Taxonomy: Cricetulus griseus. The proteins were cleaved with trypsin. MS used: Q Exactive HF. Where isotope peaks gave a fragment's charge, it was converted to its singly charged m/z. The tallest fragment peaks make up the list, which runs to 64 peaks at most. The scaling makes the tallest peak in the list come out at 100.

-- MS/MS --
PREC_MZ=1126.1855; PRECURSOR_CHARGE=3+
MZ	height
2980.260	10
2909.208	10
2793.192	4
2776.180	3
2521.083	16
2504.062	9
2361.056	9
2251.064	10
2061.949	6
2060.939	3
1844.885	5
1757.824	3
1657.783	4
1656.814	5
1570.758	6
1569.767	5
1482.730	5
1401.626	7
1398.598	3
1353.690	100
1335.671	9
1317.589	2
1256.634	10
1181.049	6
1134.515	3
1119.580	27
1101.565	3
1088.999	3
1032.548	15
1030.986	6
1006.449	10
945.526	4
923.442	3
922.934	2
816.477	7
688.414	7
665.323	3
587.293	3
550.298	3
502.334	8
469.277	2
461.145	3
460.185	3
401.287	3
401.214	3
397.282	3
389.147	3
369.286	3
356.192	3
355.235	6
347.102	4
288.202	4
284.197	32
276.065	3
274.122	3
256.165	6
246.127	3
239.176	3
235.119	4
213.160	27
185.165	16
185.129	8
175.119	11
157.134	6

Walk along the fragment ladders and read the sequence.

Precursor m/z = 1126.1855, charge = 3+, neutral mass = 3375.535 Da.

Stepping through the y ions from the C-terminus, beginning from water plus a proton (19.018):
y1 175.119: +156.101 = R
y2 288.202: +113.083 = L/I
y3 401.287: +113.085 = L/I
y4 502.334: +101.047 = T
y5 688.414: +186.080 = W
y6 816.477: +128.063 = Q
y7 945.526: +129.049 = E
y8 1032.548: +87.022 = S
y9 1119.580: +87.032 = S
y10 1256.634: +137.054 = H
y11 1353.690: +97.056 = P
y12 1482.730: +129.040 = E
y13 1569.767: +87.037 = S
y14 1656.814: +87.047 = S
y16 1844.885: +188.071 = a gap (could be G + M, or S + T, in either order)
y? 2361.056: +516.171 = a gap of unknown composition
y? 2521.083: +160.027 = C(+57.02)
y? 2909.208: +388.125 = a gap of unknown composition
y? 2980.260: +71.052 = A
From the final y ion to the full peptide (MH+): 396.28 = a gap of unknown composition

b-ion ladder, read starting at the N-terminus, from a single proton (1.007):
b2 213.160: +212.153 = a gap (could be L/I + V, in either order)
b3 284.197: +71.037 = A
b4 397.282: +113.085 = L/I

From these steps alone: <gap 212.153>ALA<gap 388.125>C[+57.0215]<gap 516.171><gap 188.071>SSEPHSSEQWTLLR. L stands for leucine or isoleucine, which have the same mass.

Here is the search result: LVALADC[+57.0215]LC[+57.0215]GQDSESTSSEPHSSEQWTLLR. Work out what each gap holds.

LV accounts for the 212.153 gap (calc. 212.152).
DC[+57.0215]L accounts for the 388.125 gap (calc. 388.142).
GQDSE accounts for the 516.171 gap (calc. 516.182).
ST accounts for the 188.071 gap (calc. 188.080).
Whole peptide: calculated 3375.535 Da, measured 3375.535.

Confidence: 99%
Ions assigned: 1353.690 is y11 | 284.197 is b3 | 213.160 is b2 | 1119.580 is y9 | 185.165 is a2 | 2521.083 is y22 | 1032.548 is y8 | 175.119 is y1 | 2980.260 is y26 | 2909.208 is y25 | 1256.634 is y10 | 2361.056 is y21 | 2504.062 is y22-NH3 | 1335.671 is y11-H2O | 502.334 is y4 | 185.129 is internal AL | 688.414 is y5 | 816.477 is y6 | 355.235 is internal VALA | 256.165 is internal ALA | 1181.049 is y21 2+ | 157.134 is internal AL-CO | 1030.986 is y18 2+ | 1570.758 is y13 isotope | 2061.949 is y18 isotope | 1569.767 is y13 | 1482.730 is y12 | 1844.885 is y16 | 1656.814 is y14 | 945.526 is y7 | 235.119 is internal PH | 288.202 is y2 | 347.102 is internal ADC[+57.0215] | 369.286 is a4 | 401.287 is y3 | 460.185 is internal LADC[+57.0215] | 2776.180 is y24-H2O | 923.442 is y16 2+ isotope | 246.127 is internal C[+57.0215]L-CO | 2060.939 is y18 | 274.122 is internal C[+57.0215]L | 1757.824 is y15 | 397.282 is b4 | 276.065 is internal DC[+57.0215] | 461.145 is internal C[+57.0215]GQD | 389.147 is internal DC[+57.0215]L | 1101.565 is y9-H2O | 1317.589 is y23 2+ | 922.934 is y16 2+